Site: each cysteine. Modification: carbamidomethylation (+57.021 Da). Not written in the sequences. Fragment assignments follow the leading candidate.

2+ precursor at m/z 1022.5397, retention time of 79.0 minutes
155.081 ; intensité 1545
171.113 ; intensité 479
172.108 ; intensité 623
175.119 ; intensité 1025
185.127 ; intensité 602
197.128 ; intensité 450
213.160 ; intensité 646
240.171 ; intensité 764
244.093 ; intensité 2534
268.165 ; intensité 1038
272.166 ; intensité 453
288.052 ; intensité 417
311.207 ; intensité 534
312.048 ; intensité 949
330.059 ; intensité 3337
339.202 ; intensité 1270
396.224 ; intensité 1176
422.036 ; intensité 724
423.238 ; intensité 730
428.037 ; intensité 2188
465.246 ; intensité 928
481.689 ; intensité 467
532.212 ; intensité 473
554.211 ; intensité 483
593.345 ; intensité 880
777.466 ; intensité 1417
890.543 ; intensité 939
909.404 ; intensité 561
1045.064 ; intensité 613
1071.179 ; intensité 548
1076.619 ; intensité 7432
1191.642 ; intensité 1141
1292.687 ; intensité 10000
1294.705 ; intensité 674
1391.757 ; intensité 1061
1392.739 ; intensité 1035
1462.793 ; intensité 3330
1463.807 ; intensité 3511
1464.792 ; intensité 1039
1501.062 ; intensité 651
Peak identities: [(175.119, "y1"), (423.238, "y3"), (593.345, "y5"), (777.466, "y7"), (890.543, "y8"), (1076.619, "y10"), (1191.642, "y11"), (1292.687, "y12"), (1391.757, "y13"), (1462.793, "y14"), (244.093, "b3"), (155.081, "internal-PG"), (171.113, "internal-GI"), (185.127, "internal-IA"), (268.165, "internal-PGI"), (339.202, "internal-APGI"), (1463.807, "y14 M+1")]
Leading candidate: GADAPGIAVTDGEILAGIFTR
Estimated confidence: confident
Modifications: none | Bond coverage: 11 of 20 | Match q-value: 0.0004 | Neutral mass: 2043.065 Da

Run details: Protein cleavage by trypsin.